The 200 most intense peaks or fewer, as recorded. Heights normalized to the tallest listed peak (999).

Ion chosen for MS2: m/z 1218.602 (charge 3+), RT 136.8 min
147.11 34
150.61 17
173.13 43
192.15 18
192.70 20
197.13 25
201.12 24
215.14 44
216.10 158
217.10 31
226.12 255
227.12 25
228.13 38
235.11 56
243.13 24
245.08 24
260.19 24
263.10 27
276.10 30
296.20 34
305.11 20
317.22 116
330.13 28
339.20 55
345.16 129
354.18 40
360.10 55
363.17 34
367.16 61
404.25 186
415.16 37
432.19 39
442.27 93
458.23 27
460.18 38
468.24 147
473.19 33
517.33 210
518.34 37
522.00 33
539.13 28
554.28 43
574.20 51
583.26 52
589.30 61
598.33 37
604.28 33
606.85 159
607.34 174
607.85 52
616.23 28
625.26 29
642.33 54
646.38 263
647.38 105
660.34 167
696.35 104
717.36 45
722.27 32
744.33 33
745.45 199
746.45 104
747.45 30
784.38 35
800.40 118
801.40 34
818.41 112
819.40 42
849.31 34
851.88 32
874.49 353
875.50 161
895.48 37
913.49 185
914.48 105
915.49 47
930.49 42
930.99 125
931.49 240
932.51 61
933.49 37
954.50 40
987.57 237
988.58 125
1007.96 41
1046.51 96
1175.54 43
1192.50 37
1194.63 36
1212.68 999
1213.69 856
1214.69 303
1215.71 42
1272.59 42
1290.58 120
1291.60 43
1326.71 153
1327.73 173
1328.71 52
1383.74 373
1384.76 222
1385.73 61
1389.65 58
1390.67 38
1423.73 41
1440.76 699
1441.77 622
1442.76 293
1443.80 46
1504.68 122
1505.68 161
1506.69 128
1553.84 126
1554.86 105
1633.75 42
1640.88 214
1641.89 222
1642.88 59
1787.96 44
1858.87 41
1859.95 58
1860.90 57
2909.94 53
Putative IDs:
1. LTVQM[Oxidation]AGTIDEDVDFSQFSLGGNPQIEVELSGLK [0.99]
Modified residues: oxidation on M5; Chemical formula: C159H253N39O57S; Monoisotopic mass: 3652.7818 Da; Bonds covered: 28 of 33; Protein's organism: Bdellovibrio bacteriovorus; Measured neutral mass: 3652.784 Da; Order not fixed by the main ion series: L1-T2, V3-Q4, F15-Q17, P24-Q25
Explained peaks: {"1212.68": "y11", "1213.69": "y11 13C", "1440.76": "y14", "1441.77": "y14 13C", "1383.74": "y13", "874.49": "y8", "1214.69": "y11 13C2", "1442.76": "y14 13C2", "646.38": "y6", "226.12": "int(PQ)", "931.49": "b9", "987.57": "y9", "1641.89": "y16 13C", "1640.88": "y16", "517.33": "y5", "745.45": "y7", "404.25": "y4", "913.49": "b9-18", "660.34": "b6", "1505.68": "b14 13C", "606.85": "y11^2", "216.10": "int(SQ)", "1326.71": "y12", "468.24": "int(PQIE)", "345.16": "int(FSQ-18)", "1506.69": "b14 13C2", "1553.84": "y15", "988.58": "y9 13C", "1504.68": "b14", "1290.58": "b12", "800.40": "b8-18", "317.22": "y3", "818.41": "b8", "914.48": "b9-18 13C", "647.38": "y6 13C", "696.35": "int(PQIEVE)", "746.45": "y7 13C", "1046.51": "b10", "442.27": "b4", "589.30": "b5", "1389.65": "b13", "235.11": "int(FS)", "339.20": "int(PQI)", "360.10": "int(DED)", "642.33": "b6-18", "915.49": "b9-18 13C2", "717.36": "b7", "1787.96": "y17", "215.14": "b2", "173.13": "int(TV-28)", "1175.54": "b11", "1633.75": "b15-18", "1272.59": "b12-18", "1423.73": "y14-17", "228.13": "int(VQ)", "518.34": "y5 13C", "598.33": "y11-17^2", "296.20": "b3-18", "147.11": "y1", "363.17": "int(FSQ)", "473.19": "int(IDED)", "217.10": "int(FS-18)", "747.45": "y7 13C2", "276.10": "int(QM[Oxidation])", "330.13": "int(DVD)", "263.10": "int(DF)", "227.12": "int(PQ) 13C", "197.13": "b2-18", "201.12": "int(TV)", "243.13": "int(IE)", "260.19": "y2", "245.08": "int(DE)"}

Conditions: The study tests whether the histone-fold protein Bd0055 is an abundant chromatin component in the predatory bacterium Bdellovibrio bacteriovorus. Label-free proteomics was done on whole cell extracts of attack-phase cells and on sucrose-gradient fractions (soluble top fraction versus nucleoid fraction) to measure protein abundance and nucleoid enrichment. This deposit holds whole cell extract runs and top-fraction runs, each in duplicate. The sample: organism: Bdellovibrio bacteriovorus; material: cells; extract: whole cell extract; method: Q Exactive, HCD, 120 min gradient. Enzymatic digestion was performed using trypsin. Fragmentation was carried out by HCD.